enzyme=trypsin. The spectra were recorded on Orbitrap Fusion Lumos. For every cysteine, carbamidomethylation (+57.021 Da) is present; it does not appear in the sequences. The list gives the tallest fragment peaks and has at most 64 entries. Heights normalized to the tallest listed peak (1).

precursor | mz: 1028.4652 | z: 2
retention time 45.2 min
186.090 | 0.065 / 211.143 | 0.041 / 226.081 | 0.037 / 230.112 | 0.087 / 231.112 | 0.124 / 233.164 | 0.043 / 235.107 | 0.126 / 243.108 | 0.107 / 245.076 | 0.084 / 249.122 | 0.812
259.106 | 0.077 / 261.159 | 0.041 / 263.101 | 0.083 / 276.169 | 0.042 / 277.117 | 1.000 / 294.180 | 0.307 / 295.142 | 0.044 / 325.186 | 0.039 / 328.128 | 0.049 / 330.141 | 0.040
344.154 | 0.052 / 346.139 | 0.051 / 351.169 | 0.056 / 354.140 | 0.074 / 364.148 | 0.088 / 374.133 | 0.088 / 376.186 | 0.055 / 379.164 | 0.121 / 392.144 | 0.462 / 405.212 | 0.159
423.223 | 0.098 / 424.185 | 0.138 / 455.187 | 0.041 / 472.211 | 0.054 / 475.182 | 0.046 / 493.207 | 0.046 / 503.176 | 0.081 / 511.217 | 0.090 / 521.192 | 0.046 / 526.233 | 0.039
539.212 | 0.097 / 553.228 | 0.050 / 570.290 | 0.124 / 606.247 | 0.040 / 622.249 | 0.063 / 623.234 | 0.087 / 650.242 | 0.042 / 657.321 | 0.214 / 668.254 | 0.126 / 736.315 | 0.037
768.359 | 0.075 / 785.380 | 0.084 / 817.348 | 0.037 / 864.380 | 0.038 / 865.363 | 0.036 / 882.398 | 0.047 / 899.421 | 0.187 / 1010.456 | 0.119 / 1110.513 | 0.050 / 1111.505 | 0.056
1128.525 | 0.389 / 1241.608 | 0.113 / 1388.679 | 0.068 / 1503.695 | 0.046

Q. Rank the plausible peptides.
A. FEFEDFITQNQSFEFK (99%)

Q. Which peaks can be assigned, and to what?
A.
| m/z | ion |
|---|---|
| 230.112 | int. TQ |
| 233.164 | int. FI-CO |
| 235.107 | int. SF |
| 243.108 | int. QN |
| 245.076 | int. ED |
| 249.122 | a2 |
| 259.106 | b2-H2O |
| 261.159 | int. FI |
| 263.101 | int. DF |
| 276.169 | y2-H2O |
| 277.117 | b2 |
| 294.180 | y2 |
| 330.141 | int. NQS |
| 344.154 | int. TQN |
| 346.139 | int. SFE-H2O |
| 364.148 | int. SFE |
| 374.133 | int. FED-H2O |
| 376.186 | int. DFI |
| 392.144 | int. FED |
| 405.212 | y3-H2O |
| 423.223 | y3 |
| 424.185 | b3 |
| 472.211 | int. TQNQ |
| 511.217 | int. SFEF |
| 539.212 | int. FEDF |
| 553.228 | b4 |
| 570.290 | y4 |
| 650.242 | b5-H2O |
| 657.321 | y5 |
| 668.254 | b5 |
| 768.359 | y6-NH3 |
| 785.380 | y6 |
| 882.398 | y7-NH3 |
| 899.421 | y7 |
| 1010.456 | y8-NH3 |
| 1110.513 | y9-H2O |
| 1111.505 | y9-NH3 |
| 1128.525 | y9 |
| 1241.608 | y10 |
| 1388.679 | y11 |
| 1503.695 | y12 |

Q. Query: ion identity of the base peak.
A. The m/z 277.117 peak is b2, meaning the first 2 residues (FE), charge 1+.

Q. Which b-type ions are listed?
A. b2, b3, b4 and b5.